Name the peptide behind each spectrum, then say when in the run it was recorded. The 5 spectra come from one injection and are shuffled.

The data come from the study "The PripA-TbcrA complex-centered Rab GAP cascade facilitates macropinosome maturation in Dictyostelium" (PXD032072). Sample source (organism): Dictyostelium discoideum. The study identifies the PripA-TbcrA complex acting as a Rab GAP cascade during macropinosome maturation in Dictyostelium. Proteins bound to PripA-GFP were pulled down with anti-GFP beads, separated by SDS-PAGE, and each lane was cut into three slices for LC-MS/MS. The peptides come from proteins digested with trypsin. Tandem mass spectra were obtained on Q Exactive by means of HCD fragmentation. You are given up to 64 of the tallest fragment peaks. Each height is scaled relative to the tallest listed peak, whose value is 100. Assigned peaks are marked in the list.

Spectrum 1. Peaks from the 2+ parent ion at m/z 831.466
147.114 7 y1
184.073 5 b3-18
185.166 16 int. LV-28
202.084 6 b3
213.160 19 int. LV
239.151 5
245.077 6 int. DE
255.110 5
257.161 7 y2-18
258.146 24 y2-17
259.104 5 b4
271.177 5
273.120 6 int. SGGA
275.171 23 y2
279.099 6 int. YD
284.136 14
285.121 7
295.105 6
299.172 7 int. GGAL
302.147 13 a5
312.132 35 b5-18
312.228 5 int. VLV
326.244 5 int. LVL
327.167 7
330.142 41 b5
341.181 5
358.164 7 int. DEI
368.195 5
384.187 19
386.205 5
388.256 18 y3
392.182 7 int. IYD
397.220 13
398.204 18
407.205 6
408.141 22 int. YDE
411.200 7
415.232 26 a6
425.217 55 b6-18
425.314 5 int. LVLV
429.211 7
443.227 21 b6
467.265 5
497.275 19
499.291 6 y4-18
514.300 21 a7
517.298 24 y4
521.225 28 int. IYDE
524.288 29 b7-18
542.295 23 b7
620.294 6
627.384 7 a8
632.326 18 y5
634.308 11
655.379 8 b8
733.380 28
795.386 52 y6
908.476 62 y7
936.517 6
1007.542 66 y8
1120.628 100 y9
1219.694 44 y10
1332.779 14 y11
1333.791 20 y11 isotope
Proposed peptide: GSGGALVLVIYDEIQK 99%
Eluted at 69.1 min

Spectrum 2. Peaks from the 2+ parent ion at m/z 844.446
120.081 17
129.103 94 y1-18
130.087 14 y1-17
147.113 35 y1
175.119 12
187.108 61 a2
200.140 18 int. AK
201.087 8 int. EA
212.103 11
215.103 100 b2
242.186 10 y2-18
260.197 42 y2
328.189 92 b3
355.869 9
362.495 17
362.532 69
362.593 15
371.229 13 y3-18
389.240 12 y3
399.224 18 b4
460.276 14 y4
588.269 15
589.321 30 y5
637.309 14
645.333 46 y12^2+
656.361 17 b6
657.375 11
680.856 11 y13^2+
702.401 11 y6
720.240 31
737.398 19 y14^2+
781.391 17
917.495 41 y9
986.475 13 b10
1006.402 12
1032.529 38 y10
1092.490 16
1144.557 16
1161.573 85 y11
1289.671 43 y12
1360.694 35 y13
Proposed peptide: DVLAKEDGSAIEAEIK 99%
Eluted at 42.4 min

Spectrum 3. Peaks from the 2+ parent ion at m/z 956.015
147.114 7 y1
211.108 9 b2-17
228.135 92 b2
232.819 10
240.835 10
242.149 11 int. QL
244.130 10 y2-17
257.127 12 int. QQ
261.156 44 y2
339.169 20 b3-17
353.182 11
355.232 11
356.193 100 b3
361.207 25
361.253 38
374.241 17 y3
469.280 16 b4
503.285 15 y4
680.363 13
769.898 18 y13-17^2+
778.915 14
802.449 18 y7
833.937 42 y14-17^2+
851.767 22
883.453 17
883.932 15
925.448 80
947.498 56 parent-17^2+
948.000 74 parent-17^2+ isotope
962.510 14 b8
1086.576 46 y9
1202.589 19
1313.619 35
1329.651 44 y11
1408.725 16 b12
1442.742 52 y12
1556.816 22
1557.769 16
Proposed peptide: VQQLLQDHFNGKELNK 99%
Eluted at 31.8 min

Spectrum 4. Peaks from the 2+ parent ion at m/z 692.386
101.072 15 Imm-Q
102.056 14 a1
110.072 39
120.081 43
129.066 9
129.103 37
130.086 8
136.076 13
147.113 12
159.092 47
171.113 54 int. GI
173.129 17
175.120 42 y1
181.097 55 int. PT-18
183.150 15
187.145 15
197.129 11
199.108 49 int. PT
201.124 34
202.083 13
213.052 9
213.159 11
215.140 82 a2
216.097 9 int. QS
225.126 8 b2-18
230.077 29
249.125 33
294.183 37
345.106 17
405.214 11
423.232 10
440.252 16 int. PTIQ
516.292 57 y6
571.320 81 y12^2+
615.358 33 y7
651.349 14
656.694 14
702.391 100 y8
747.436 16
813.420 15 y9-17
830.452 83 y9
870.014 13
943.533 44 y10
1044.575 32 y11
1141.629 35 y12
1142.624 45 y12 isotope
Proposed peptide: EIPTIQSVGGGGIR 99%
Eluted at 44.4 min

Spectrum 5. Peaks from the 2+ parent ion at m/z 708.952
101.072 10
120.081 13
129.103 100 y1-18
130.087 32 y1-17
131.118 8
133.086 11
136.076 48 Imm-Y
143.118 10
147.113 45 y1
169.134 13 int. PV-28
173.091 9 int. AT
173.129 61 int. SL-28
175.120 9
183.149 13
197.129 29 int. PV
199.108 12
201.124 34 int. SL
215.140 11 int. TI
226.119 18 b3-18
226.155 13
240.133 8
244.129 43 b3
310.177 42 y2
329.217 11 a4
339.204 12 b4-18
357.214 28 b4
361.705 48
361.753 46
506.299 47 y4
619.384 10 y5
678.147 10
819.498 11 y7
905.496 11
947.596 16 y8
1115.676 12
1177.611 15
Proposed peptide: AATILKSLLPVYK 99%
Eluted at 51.4 min